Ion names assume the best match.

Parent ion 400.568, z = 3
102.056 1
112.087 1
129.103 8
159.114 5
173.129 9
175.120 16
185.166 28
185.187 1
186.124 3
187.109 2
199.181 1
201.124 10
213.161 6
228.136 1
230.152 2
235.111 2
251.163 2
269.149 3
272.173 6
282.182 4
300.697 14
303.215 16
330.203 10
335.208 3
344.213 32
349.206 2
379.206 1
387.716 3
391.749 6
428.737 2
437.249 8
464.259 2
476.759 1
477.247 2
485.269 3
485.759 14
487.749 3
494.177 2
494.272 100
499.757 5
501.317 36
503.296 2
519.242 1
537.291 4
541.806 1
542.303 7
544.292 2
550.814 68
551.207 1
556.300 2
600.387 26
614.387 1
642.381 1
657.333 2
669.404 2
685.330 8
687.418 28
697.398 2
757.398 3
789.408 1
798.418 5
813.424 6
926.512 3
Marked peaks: [(175.120, "y(1)"), (303.215, "y(2)"), (503.296, "y(4)"), (330.203, "y(5)^2+"), (387.716, "y(6)^2+"), (437.249, "y(7)^2+"), (494.272, "y(8)^2+"), (550.814, "y(9)^2+"), (213.161, "b(2)"), (697.398, "b(6)"), (349.206, "b(6)^2+"), (757.398, "y(6)-NH3"), (379.206, "y(6)-NH3^2+"), (428.737, "y(7)-NH3^2+"), (485.269, "y(8)-H2O^2+"), (485.759, "y(8)-NH3^2+"), (541.806, "y(9)-H2O^2+"), (542.303, "y(9)-NH3^2+"), (185.166, "a(2)"), (669.404, "a(6)"), (228.136, "int LN"), (102.056, "immonium E"), (112.087, "immonium R-NH3")]
Match: VLNVDRAEKR
Chance of being right: 0.99
Molecular formula: C50H90N18O16
Theoretical neutral mass: 1198.6782 Da
Matched intensity: 54%
Bond coverage: 8 of 9
Precursor neutral mass: 1198.682 Da
Residues the ladder does not order: A7-E8

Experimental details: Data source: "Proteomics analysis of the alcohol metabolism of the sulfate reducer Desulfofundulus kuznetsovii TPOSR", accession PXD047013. Sample origin: Desulfofundulus sp. TPOSR. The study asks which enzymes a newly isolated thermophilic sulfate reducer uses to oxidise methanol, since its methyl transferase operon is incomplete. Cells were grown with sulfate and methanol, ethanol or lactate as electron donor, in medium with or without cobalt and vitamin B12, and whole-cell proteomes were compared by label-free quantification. The sample: strain: TPOSR (DSM 110707); genome: GCF_011393055.1; material: cells; treatment: lactate (20 mM) as electron donor; time: mid-exponential phase. Protein cleavage by trypsin. Fragment spectra were generated by HCD and measured on Orbitrap Exploris 480.